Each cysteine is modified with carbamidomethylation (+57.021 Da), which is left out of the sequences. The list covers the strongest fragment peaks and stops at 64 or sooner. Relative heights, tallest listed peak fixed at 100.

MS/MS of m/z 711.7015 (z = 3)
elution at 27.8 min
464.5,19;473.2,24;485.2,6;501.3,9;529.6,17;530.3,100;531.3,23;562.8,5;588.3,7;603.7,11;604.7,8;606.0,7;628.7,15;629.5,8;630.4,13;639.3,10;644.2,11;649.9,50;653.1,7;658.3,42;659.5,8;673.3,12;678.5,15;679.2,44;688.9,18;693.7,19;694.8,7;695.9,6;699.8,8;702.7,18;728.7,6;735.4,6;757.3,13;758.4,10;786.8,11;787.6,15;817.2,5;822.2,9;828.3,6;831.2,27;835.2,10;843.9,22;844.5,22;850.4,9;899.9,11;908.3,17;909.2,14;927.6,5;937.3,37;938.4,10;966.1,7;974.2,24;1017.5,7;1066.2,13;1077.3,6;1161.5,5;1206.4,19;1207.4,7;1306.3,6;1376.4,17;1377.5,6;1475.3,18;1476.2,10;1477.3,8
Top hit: VSMENGMKTVEVAVKGPGSGR
Estimated confidence: high
Precursor mass error: +5.1 ppm | Cleavages seen: 12 of 20 | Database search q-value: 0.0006 | Measured neutral mass: 2132.083 Da | Residues the ladder does not order: M3-E4, G6-K8, T9-V10, P17-R21
Matched peaks:
464.5,19 [y10²⁺];473.2,24 [y5];485.2,6 [?];501.3,9 [?];529.6,17 [?];530.3,100 [y6];531.3,23 [y6 iso1];562.8,5 [?];588.3,7 [?];603.7,11 [b11²⁺];604.7,8 [?];606.0,7 [?];628.7,15 [y13²⁺];629.5,8 [?];630.4,13 [?];639.3,10 [?];644.2,11 [?];649.9,50 [y19³⁺];653.1,7 [b12²⁺];658.3,42 [y7];659.5,8 [y7 iso1];673.3,12 [?];678.5,15 [?];679.2,44 [?];688.9,18 [b13²⁺];693.7,19 [?];694.8,7 [?];695.9,6 [?];699.8,8 [?];702.7,18 [?];728.7,6 [?];735.4,6 [?];757.3,13 [y8];758.4,10 [?];786.8,11 [y16²⁺];787.6,15 [?];817.2,5 [?];822.2,9 [?];828.3,6 [y9];831.2,27 [b16²⁺];835.2,10 [?];843.9,22 [y17²⁺];844.5,22 [?];850.4,9 [?];899.9,11 [?];908.3,17 [y18²⁺ or b18²⁺];909.2,14 [?];927.6,5 [y10];937.3,37 [?];938.4,10 [?];966.1,7 [?];974.2,24 [y19²⁺];1017.5,7 [y20²⁺];1066.2,13 [?];1077.3,6 [b10];1161.5,5 [?];1206.4,19 [b11];1207.4,7 [b11 iso1];1306.3,6 [?];1376.4,17 [b13];1377.5,6 [b13 iso1];1475.3,18 [?];1476.2,10 [?];1477.3,8 [?]

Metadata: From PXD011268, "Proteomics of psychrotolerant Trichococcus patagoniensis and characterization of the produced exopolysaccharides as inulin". Source species: Trichococcus patagoniensis. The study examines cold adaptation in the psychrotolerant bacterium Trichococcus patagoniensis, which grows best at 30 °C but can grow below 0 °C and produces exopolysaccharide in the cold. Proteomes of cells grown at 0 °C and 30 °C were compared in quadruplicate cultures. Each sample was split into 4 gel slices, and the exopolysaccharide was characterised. The peptides come from proteins digested with trypsin. The spectra come from LTQ Orbitrap, and fragmentation was by CID. Expect fragment mass errors of up to 0.5 m/z.